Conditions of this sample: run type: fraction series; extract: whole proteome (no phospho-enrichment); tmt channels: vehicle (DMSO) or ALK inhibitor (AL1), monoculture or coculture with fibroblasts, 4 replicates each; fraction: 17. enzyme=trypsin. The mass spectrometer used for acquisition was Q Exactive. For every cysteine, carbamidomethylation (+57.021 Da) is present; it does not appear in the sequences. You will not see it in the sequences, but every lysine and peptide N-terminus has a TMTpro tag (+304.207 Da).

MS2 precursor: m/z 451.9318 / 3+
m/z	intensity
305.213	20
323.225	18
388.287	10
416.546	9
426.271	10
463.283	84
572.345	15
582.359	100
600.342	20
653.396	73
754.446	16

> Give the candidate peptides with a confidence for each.
1. GTHTAMK: 0.99

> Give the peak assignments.
- 582.36: y2
- 463.28: b2
- 653.40: y3
- 305.21: tag ion
- 600.34: b3
- 754.45: y4
- 572.35: a3

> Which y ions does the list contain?
y2, y3 and y4.

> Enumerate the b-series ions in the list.
b2 and b3.

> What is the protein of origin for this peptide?
Electron transfer flavoprotein-ubiquinone oxidoreductase, mitochondrial (ETFDH, Q16134), residues 399 to 405.